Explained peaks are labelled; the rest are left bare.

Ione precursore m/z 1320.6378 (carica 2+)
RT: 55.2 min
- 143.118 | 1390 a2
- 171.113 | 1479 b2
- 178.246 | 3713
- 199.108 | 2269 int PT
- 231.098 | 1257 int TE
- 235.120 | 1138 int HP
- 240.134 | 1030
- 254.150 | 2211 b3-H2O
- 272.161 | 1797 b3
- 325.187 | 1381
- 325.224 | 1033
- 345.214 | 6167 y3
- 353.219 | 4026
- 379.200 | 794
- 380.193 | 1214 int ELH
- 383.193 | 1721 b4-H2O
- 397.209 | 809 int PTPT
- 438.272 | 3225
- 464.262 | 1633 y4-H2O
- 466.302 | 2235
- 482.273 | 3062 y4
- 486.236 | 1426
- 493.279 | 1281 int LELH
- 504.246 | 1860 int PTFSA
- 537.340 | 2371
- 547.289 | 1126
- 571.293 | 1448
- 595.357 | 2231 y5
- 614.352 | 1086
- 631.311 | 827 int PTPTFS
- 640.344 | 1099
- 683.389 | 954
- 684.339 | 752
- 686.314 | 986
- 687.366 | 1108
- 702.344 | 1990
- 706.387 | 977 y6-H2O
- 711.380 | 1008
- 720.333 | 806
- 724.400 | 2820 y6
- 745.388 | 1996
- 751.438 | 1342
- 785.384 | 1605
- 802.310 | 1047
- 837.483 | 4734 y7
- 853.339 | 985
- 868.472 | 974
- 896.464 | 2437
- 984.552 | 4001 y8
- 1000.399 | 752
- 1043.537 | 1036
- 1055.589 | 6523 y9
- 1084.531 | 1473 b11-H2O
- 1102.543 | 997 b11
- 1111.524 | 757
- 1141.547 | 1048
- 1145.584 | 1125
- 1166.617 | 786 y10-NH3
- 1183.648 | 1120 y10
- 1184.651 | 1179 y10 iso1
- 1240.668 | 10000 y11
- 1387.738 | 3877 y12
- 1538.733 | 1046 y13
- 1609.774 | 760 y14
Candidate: GITEPTPTFSAC[Trioxidation]FGQAFLELHPTK (0.90)
PTMs: trioxidation on C12
Elemental formula: C119H178N28O38S
Calculated monoisotopic mass: 2639.2578 Da
Precursor error: +1.2 ppm
Share of listed intensity explained: 60%
Backbone bonds with an ion: 14 of 23
Species: Prevotella intermedia

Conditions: Species sampled: Prevotella intermedia ATCC 25611 = DSM 20706. Recorded for this sample: strain: ATCC 25611. Digestion of the proteins employed trypsin. Spectra were acquired by HCD fragmentation; the instrument was Orbitrap Fusion Lumos.